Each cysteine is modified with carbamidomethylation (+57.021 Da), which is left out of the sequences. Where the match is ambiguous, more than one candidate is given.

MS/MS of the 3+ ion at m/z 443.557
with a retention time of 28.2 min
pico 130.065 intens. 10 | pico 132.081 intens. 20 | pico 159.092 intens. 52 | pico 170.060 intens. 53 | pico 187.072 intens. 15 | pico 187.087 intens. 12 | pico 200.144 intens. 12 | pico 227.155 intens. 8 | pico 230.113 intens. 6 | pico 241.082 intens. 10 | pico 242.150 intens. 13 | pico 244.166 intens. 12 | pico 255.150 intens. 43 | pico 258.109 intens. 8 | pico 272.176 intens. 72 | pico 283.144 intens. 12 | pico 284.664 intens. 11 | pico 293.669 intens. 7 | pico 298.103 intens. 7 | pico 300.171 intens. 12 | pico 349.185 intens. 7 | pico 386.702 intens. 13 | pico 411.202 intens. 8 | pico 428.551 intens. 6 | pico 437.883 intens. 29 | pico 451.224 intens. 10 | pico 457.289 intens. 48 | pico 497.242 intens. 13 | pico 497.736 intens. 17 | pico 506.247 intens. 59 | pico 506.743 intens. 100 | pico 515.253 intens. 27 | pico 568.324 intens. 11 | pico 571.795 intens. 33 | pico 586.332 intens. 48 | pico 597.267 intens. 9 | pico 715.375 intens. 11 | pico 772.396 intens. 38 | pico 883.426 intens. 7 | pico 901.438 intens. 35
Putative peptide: WIQEGEEGRPK - almost certain
Formula: C58H89N17O19
Calculated monoisotopic mass: 1327.6521 Da
Explained intensity: 76%
From protein: Urokinase plasminogen activator surface receptor (PLAUR, Q03405)
Taxon: Homo sapiens
Measured neutral mass: 1327.649 Da
Residues the ladder does not order: G8-R9, P10-K11
Fragment assignments: y(9)-NH3^2 506.743; a(2) 272.176; y(9)-H2O^2 506.247; imm. W 159.092; y(5) 586.332; y(4) 457.289; y(7) 772.396; y(8) 901.438; y(10)^2 571.795; precursor-NH3^3 437.883; y(9)^2 515.253; int(EG) 187.072; y(7)^2 386.702; int(IQ) 242.150; y(2) 244.166; b(2) 300.171; y(5)-H2O 568.324; y(5)-H2O^2 284.664; y(6) 715.375; y(8)^2 451.224; b(5)-NH3 597.267; int(QE) 258.109; b(3)-NH3 411.202; y(6)-H2O^2 349.185; y(5)^2 293.669; y(8)-H2O 883.426; int(QE-CO) 230.113

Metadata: Sample: Homo sapiens. Fragmentation by HCD.